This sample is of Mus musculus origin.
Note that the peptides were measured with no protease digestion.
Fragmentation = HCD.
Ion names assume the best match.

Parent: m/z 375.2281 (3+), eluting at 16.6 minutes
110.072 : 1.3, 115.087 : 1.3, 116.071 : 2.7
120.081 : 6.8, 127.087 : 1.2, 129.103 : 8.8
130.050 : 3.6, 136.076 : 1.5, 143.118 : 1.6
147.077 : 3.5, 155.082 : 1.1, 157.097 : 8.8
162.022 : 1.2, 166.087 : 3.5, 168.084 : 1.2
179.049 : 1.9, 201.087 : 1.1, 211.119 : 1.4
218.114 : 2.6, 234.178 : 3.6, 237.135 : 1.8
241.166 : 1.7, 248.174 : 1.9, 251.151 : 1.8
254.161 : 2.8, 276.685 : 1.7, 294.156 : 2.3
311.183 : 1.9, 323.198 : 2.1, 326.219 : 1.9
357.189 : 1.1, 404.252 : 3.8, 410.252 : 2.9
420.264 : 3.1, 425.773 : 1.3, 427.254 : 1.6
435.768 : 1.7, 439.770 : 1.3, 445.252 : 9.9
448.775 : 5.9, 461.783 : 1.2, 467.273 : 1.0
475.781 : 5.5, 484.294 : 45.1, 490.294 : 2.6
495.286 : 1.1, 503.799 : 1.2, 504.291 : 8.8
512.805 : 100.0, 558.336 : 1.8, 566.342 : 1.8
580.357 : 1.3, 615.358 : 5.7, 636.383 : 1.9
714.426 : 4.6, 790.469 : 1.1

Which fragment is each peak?
y1 = 147.077, y2 = 218.114, y4 = 445.252, y5 = 558.336, y6 = 615.358, y7 = 714.426, y8++ = 435.768, y9++ = 484.294, y9+++ = 323.198, y10++ = 512.805, b2 = 157.097, b4 = 410.252, b6 = 566.342, y1-NH3 = 130.050, y2-NH3 = 201.087, y3-NH3 = 357.189, y8-NH3++ = 427.254, y9-NH3++ = 475.781, y10-NH3++ = 504.291, a2 = 129.103, internal GP-CO = 127.087, internal GP = 155.082, internal PR = 254.161, internal GPR = 311.183

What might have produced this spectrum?
VGPRVGLARAQ
P(correct): 99%
Other possibilities: nothing close